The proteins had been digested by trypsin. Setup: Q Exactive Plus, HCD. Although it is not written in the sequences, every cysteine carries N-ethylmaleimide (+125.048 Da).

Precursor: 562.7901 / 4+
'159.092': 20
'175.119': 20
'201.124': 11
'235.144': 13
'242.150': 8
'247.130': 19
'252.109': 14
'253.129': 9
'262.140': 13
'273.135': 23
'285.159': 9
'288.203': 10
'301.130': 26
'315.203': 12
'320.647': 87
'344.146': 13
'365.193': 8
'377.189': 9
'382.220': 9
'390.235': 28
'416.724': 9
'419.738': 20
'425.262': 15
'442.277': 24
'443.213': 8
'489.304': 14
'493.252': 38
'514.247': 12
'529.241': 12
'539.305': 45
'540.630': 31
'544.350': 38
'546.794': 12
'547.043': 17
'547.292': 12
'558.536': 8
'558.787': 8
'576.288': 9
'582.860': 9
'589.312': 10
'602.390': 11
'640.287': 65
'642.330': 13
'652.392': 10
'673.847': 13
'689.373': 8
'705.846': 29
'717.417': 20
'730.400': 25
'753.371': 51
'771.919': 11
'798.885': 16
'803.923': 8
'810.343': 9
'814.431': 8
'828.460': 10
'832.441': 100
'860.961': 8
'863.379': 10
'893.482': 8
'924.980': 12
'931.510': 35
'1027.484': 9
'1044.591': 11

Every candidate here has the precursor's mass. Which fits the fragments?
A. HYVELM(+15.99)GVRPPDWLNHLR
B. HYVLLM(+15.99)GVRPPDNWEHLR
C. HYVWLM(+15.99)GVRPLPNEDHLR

Candidate A. Totals of matched b and y ions: 14 for A, 5 for B and 5 for C.

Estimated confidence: secure
Peak assignments: 175.119 [y1], 288.203 [y2], 425.262 [y3], 539.305 [y4], 652.392 [y5], 419.738 [y6 2+], 730.400 [y12 2+], 803.923 [y13 2+], 924.980 [y15 2+], 301.130 [b2], 529.241 [b4], 642.330 [b5], 705.846 [b12 2+], 798.885 [b13 2+], 771.919 [y13-CH4SO 2+], 273.135 [a2], 546.794 [precursor-CH4SO 4+], 558.536 [precursor-NH3 4+], 365.193 [LNH internal], 159.092 [immonium W], 547.043 [precursor-CH4SO 4+ 13C], 547.292 [precursor-CH4SO 4+ 13C2], 558.787 [precursor-NH3 4+ 13C]